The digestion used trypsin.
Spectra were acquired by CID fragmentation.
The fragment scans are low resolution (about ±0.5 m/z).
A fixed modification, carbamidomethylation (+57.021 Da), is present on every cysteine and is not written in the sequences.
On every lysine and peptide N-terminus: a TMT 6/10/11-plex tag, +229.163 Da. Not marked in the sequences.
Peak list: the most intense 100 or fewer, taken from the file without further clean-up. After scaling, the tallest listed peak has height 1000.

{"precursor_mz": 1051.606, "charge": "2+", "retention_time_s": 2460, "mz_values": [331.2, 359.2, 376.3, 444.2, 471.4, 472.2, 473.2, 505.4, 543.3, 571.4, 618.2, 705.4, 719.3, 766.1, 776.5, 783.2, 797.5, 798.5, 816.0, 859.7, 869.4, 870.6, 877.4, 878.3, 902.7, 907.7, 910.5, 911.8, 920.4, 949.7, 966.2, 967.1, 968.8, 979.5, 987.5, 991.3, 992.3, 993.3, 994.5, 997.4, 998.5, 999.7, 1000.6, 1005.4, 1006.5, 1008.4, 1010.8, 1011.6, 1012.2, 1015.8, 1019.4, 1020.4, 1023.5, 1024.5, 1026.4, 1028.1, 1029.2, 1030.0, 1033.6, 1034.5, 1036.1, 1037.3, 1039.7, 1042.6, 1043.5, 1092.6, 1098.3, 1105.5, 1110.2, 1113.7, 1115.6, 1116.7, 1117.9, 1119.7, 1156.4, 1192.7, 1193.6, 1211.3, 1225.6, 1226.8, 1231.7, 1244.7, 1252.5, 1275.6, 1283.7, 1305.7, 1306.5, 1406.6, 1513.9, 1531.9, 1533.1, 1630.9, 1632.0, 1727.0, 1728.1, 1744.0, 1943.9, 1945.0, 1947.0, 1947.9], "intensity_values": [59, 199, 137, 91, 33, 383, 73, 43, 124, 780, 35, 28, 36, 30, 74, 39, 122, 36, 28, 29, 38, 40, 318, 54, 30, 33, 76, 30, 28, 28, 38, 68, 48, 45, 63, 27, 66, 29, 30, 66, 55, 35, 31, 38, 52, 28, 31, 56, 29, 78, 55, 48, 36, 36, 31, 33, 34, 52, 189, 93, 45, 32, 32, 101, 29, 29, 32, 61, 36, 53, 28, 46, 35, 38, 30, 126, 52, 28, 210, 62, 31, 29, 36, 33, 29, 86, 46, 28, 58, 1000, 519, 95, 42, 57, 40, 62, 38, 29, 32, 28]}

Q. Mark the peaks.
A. y1 = 376.3, y2 = 505.4, y4 = 719.3, y5 = 776.5, y6 = 877.4, y8 = 1105.5, y9 = 1192.7, y10 = 1305.7, y12 = 1531.9, y13 = 1630.9, y14 = 1744.0, b1 = 359.2, b2 = 472.2, b3 = 571.4, b5 = 797.5, b6 = 910.5, b7 = 997.4, b9 = 1225.6, y12-H2O = 1513.9, b7-H2O = 979.5, b8-H2O = 1092.6, a1 = 331.2, a2 = 444.2, a3 = 543.3, prec-H2O++ = 1042.6, b2 isotope = 473.2, b5 isotope = 798.5, y6 isotope = 878.3, y9 isotope = 1193.6, y10 isotope = 1306.5, y12 isotope = 1533.1, y13 isotope = 1632.0

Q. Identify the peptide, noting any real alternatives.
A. ELVPELSLDTGTLEK 0.99

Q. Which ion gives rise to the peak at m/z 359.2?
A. That peak, m/z 359.2, is b1: the first residue (E), charge 1+.